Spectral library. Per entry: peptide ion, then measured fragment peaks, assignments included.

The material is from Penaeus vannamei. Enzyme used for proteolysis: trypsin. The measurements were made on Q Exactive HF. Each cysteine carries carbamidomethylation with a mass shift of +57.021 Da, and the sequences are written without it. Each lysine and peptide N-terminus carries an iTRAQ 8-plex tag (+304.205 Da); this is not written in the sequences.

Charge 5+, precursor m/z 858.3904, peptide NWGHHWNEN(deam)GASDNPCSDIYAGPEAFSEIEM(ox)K
124.087(22%)
136.076(43%) = imm(Y)
141.093(13%)
145.099(13%)
147.110(13%)
155.082(16%) = internal-GP
201.183(28%)
203.184(21%)
219.193(32%)
221.195(26%)
223.201(17%)
227.103(29%) = internal-PE
258.091(16%) = internal-PC
284.124(23%) = internal-GPE
298.140(32%) = internal-PEA
305.208(19%)
355.159(19%) = internal-AGPE
419.249(12%) = b1+
442.138(13%)
451.314(67%) = y1+
460.150(55%) = internal-PCSD
468.274(37%)
469.284(14%)
479.770(21%)
480.270(21%)
508.279(31%)
508.780(35%)
534.350(17%)
564.821(23%)
565.322(26%)
598.351(30%) = y2+
614.357(20%)
614.856(26%)
618.797(13%) = b7++
636.605(12%)
663.394(20%) = y3-CH4SO+
683.323(22%) = b8++
711.402(12%)
722.888(18%)
723.401(22%)
727.394(48%) = y3+
740.835(36%) = b9++
750.879(14%) = y10++
769.343(15%) = b10++
789.654(20%)
795.326(13%) = b18+++
799.412(16%) = b4+
804.865(22%) = b11++
807.468(12%)
840.490(25%) = y4+
852.111(12%)
905.895(36%) = b13++
936.475(13%) = b5+
953.909(16%) = b14-H2O++
954.407(26%) = b14-NH3++
962.917(100%) = b14++
969.527(13%) = y5+
1053.026(17%)
1056.553(31%) = y6+
1128.543(13%)
1134.562(21%)
1183.986(13%) = b18-NH3++
1192.491(26%) = b18++
1203.621(17%) = y7+
Conf.: 0.98

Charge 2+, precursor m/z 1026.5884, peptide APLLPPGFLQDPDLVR
101.071(2%) = imm(Q)
110.072(4%)
129.102(3%)
136.076(6%)
139.087(7%)
141.093(13%)
143.100(2%)
145.100(4%)
147.110(12%)
149.117(7%)
157.097(7%)
158.081(4%)
159.091(2%)
159.104(4%)
163.112(2%)
175.120(8%) = y1+
183.149(5%) = internal-PL-CO
201.123(2%)
201.183(5%)
203.184(9%)
205.190(7%)
211.144(7%) = internal-PL
213.087(2%) = internal-DP
219.193(4%)
221.195(7%)
223.201(5%)
227.103(2%)
253.079(17%)
255.086(2%)
298.140(2%)
304.165(5%)
304.223(8%)
305.206(11%)
326.171(2%) = internal-PDL
348.250(8%) = a1+
366.193(2%)
375.243(5%)
376.244(100%) = b1+
387.272(19%) = y3+
403.232(4%)
451.314(11%)
473.298(2%) = b2+
512.284(2%) = internal-PPGFL
548.370(4%)
558.387(6%) = a3+
564.396(4%)
582.326(2%) = y5-NH3+
586.382(22%) = b3+
599.352(73%) = y5+
671.469(6%)
677.364(14%) = y12++
699.466(17%) = b4+
755.375(10%)
800.381(4%)
810.414(2%)
967.454(2%)
1159.611(5%) = y10+
1256.659(5%) = y11+
1335.715(3%) = y12-H2O+
1336.702(3%) = y12-NH3+
1353.716(30%) = y12+
1466.800(3%) = y13+
1676.938(20%) = y15+
1747.976(7%)
Conf.: 0.99